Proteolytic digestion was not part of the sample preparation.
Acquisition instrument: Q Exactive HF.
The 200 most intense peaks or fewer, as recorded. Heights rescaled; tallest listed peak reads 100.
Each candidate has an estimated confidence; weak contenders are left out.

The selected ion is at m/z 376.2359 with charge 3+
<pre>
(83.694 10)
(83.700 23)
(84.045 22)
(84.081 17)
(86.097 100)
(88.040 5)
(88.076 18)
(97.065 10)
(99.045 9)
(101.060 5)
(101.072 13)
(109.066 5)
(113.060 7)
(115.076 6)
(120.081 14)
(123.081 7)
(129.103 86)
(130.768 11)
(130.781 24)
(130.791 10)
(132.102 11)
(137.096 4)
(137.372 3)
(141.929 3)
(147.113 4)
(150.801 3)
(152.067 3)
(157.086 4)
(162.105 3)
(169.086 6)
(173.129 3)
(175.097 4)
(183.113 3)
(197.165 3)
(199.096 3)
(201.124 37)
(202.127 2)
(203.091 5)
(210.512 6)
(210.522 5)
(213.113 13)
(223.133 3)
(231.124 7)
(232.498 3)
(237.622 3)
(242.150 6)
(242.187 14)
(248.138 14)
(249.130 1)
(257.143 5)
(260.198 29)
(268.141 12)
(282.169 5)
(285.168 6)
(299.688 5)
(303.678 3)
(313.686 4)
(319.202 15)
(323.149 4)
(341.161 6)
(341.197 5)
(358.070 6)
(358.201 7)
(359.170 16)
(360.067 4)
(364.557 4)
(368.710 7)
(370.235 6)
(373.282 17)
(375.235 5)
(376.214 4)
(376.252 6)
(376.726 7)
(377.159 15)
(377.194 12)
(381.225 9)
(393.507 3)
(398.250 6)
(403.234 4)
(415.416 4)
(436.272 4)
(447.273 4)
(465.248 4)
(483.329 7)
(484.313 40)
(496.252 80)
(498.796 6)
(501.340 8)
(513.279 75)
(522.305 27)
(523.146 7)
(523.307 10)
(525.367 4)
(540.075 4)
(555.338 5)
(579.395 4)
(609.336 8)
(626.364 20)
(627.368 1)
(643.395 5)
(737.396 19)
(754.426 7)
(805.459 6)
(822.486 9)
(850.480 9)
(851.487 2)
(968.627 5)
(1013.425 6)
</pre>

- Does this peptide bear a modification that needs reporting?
  No modification to report.

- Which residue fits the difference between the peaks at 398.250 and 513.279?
  The observed gap, 115.029, agrees with the residue mass of aspartate (D), 115.027.

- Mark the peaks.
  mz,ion
86.097,L/I immonium
496.252,b4-NH3
513.279,b4
484.313,y4-NH3
260.198,y2
84.045,Q-NH3 immonium
626.364,b5
737.396,b6-NH3
84.081,K-NH3 immonium
373.282,y3
248.138,b4-H2O^2
242.187,y2-H2O
101.072,a1
268.141,b2-NH3
132.102,y1
850.480,b7-NH3
381.225,b3-NH3
609.336,b5-NH3
501.340,y4
754.426,b6
368.710,b6-H2O^2
483.329,y4-H2O
242.150,internal LQ
285.168,b2
370.235,p-H2O^3
398.250,b3
88.040,D immonium
257.143,b4^2
313.686,b5^2
851.487,b7-NH3 iso1
627.368,b5 iso1

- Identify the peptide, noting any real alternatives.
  {"QRLDLQIKL": 0.99}